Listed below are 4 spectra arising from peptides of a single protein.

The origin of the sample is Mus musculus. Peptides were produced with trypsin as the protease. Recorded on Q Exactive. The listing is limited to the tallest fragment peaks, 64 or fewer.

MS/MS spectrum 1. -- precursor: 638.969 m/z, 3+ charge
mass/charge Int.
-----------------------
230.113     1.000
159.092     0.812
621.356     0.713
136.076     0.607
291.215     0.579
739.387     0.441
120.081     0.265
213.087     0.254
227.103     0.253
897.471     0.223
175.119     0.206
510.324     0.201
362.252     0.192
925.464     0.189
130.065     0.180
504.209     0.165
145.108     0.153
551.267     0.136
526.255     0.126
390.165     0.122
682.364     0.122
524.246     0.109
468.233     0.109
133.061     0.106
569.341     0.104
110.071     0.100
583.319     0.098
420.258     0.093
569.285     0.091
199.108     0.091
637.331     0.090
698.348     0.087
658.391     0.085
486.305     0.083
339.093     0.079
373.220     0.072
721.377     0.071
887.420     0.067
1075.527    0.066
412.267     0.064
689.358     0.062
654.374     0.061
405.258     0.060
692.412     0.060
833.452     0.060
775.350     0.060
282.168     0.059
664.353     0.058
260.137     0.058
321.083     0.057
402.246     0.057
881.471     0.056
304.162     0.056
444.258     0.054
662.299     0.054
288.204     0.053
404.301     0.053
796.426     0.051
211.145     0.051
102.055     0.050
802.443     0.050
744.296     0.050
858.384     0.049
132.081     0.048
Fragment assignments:
133.061: y(1)+ +N
230.113: y(2)+ +P
282.168: b(1)+ +[+144.1021]-H
468.233: b(3)+ +GE
569.285: b(4)+ +T
682.364: b(5)+ +L
739.387: b(6)+ +G
925.464: b(7)+ +W
213.087: y(2)-NH3+
551.267: b(4)-H2O+
664.353: b(5)-H2O+
721.377: b(6)-H2O+
654.374: a(5)+
897.471: a(7)+
199.108: internal-PE-CO
227.103: internal-PE
390.165: internal-PEY
504.209: internal-PEYN
102.055: immonium E
110.071: immonium H
136.076: immonium Y
159.092: immonium W
145.108: cleaved tag
Match: [+144.1021]-HGETLGWPEYNWAPN (firm)

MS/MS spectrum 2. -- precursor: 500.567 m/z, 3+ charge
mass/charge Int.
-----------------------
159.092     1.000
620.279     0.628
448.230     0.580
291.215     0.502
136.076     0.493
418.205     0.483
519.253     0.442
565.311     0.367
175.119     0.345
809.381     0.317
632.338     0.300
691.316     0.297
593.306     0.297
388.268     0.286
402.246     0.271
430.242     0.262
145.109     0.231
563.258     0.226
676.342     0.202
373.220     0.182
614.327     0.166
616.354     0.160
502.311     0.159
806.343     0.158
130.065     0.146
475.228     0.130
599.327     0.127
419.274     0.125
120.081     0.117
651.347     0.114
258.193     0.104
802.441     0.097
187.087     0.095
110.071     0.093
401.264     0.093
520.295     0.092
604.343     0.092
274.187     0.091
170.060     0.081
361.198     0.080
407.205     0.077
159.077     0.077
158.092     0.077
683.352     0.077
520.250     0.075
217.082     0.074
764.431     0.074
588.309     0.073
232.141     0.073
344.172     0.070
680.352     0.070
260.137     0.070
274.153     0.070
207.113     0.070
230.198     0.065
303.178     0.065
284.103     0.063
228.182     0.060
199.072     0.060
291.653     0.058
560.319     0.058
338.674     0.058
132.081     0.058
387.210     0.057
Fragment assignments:
175.119: y(1)+ +R
361.198: y(2)+ +W
448.230: y(3)+ +S
563.258: y(4)+ +D
620.279: y(5)+ +G
691.316: y(6)+ +A
806.343: y(7)+ +D
258.193: b(1)+ +[+144.1021]-L
373.220: b(2)+ +N[+0.9840]
430.242: b(3)+ +G
593.306: b(4)+ +Y
809.381: b(6)+ +TD
158.092: y(1)-NH3+
344.172: y(2)-NH3+
676.342: b(5)-H2O+
230.198: a(1)+
402.246: a(3)+
565.311: a(4)+
199.072: internal-TD-H2O
217.082: internal-TD
136.076: immonium Y
159.092: immonium W
145.109: cleaved tag
Match: [+144.1021]-LN[+0.9840]GYTDAGDSWR (firm)

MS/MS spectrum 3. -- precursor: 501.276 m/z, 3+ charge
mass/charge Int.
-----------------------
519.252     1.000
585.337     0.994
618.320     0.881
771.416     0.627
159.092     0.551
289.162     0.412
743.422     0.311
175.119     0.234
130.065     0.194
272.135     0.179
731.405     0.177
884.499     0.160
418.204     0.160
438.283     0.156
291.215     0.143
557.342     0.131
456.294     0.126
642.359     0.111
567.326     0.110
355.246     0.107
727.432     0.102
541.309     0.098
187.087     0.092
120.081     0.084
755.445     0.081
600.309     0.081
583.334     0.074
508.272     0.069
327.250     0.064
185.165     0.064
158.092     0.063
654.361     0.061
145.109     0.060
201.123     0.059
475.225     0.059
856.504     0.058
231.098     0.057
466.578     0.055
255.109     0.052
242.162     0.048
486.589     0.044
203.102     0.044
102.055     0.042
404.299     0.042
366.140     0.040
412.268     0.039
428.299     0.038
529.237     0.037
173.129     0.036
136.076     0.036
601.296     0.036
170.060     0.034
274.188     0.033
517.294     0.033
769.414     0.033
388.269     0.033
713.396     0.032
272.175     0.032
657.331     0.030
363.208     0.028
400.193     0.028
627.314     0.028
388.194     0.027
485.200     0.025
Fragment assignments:
175.119: y(1)+ +R
289.162: y(2)+ +N
418.204: y(3)+ +E
519.252: y(4)+ +T
618.320: y(5)+ +V
731.405: y(6)+ +L
242.162: b(1)+ +[+144.1021]-P
355.246: b(2)+ +L
456.294: b(3)+ +T
585.337: b(4)+ +E
771.416: b(5)+ +W
884.499: b(6)+ +L
158.092: y(1)-NH3+
272.135: y(2)-NH3+
400.193: y(3)-H2O+
600.309: y(5)-H2O+
601.296: y(5)-NH3+
713.396: y(6)-H2O+
438.283: b(3)-H2O+
567.326: b(4)-H2O+
327.250: a(2)+
428.299: a(3)+
557.342: a(4)+
743.422: a(5)+
856.504: a(6)+
173.129: internal-VT-CO
201.123: internal-VT
203.102: internal-TE-CO
231.098: internal-TE
102.055: immonium E
159.092: immonium W
145.109: cleaved tag
Match: [+144.1021]-PLTEWLVTENR (firm)

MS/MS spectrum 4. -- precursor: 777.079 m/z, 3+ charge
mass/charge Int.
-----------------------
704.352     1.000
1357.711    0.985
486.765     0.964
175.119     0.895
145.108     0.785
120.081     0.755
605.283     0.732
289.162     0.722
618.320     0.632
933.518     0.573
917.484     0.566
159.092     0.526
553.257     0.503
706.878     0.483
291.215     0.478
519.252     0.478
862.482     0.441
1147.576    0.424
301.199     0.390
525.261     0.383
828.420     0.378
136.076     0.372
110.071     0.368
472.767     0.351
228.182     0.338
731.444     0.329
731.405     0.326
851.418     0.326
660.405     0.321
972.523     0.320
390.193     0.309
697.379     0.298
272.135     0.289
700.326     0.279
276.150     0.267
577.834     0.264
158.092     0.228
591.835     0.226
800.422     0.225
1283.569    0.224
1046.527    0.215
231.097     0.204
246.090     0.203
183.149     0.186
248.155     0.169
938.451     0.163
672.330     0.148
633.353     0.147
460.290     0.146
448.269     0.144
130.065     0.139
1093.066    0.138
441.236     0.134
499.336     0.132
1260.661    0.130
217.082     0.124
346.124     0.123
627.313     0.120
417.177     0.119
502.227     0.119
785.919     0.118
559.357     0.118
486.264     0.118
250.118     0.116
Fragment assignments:
175.119: y(1)+ +R
289.162: y(2)+ +N
519.252: y(4)+ +TE
618.320: y(5)+ +V
731.405: y(6)+ +L
917.484: y(7)+ +W
1046.527: y(8)+ +E
1147.576: y(9)+ +T
1260.661: y(10)+ +L
1357.711: y(11)+ +P
276.150: b(1)+ +[+144.1021]-M
390.193: b(2)+ +N
553.257: b(3)+ +Y
700.326: b(4)+ +F
972.523: b(5)+ +K[+144.1021]
486.765: b(5)++
591.835: b(7)++ +PL
706.878: b(9)++ +TE
158.092: y(1)-NH3+
272.135: y(2)-NH3+
502.227: y(4)-NH3+
633.353: b(8)-H2O++
248.155: a(1)+
525.261: a(3)+
672.330: a(4)+
231.097: internal-TE
417.177: internal-TEW
441.236: internal-PLTE
627.313: internal-PLTEW
697.379: internal-NYFK[+144.1021]
120.081: immonium F
136.076: immonium Y
159.092: immonium W
145.108: cleaved tag
Match: [+144.1021]-MNYFK[+144.1021]PLTEWLVTENR (firm)

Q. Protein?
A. Angiotensin-converting enzyme (Ace, P09470).

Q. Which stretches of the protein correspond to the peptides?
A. LNGYTDAGDSWR (820-831), MNYFKPLTEWLVTENR (1203-1218), PLTEWLVTENR (1208-1218), HGETLGWPEYNWAPN (1220-1234).

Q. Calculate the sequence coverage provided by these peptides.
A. 3% of the sequence (43 out of 1312 residues).